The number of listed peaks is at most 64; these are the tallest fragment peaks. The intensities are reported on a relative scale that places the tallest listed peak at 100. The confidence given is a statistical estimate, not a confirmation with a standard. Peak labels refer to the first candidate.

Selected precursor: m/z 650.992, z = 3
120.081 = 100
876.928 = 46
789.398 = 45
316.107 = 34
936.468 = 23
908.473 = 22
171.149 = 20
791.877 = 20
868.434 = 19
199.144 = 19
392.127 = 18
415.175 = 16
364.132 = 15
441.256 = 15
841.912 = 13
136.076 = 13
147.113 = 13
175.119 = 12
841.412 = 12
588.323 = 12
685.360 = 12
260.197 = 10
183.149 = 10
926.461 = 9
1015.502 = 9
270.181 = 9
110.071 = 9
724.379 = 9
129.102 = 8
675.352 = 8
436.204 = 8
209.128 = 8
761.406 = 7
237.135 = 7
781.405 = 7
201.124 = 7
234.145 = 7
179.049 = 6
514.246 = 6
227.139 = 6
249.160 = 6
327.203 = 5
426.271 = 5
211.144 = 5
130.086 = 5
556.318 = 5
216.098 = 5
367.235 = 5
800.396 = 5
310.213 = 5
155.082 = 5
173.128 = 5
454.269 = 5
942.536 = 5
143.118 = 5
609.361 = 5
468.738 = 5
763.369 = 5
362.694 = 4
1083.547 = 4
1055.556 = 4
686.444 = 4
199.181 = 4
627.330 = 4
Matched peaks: 179.049 [y1 +C[Carbamidomethyl]] | 316.107 [y2 +H] | 415.175 [y3 +V] | 514.246 [y4 +V] | 627.330 [y5 +I] | 724.379 [y6 +P] | 362.694 [y6(2+)] | 781.405 [y7 +G] | 868.434 [y8 +S] | 1015.502 [y9 +F] | 441.256 [b4] | 588.323 [b5 +F] | 675.352 [b6 +S] | 789.398 [b7 +N] | 936.468 [b8 +F] | 468.738 [b8(2+)] | 1083.547 [b9 +F] | 120.081 [b2-NH3(2+)] | 761.406 [a7] | 908.473 [a8] | 155.082 [int. GP] | 171.149 [int. VV-CO] | 183.149 [int. PI-CO] | 199.144 [int. VV] | 211.144 [int. PI] | 237.135 [int. VH] | 310.213 [int. PIV] | 367.235 [int. GPIV] | 110.071 [imm(H)]
Call: RVNAFSNFFSGPIVVHC[Carbamidomethyl]
How sure: high
Runners-up: none in contention
Chemical formula: C89H131N25O23S
Theoretical neutral mass: 1949.9570 Da
Protein's organism: Homo sapiens
Order not fixed by the main ion series: R1-A4

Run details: The sample is from Homo sapiens. Sample details: clinical group: histologically normal; time: adult; material: natural killer cells; extract: SDS-PAGE gel protein fractionation; method: gel fractionation, LTQ Orbitrap Elite; fraction: 05. The data were collected using HCD fragmentation.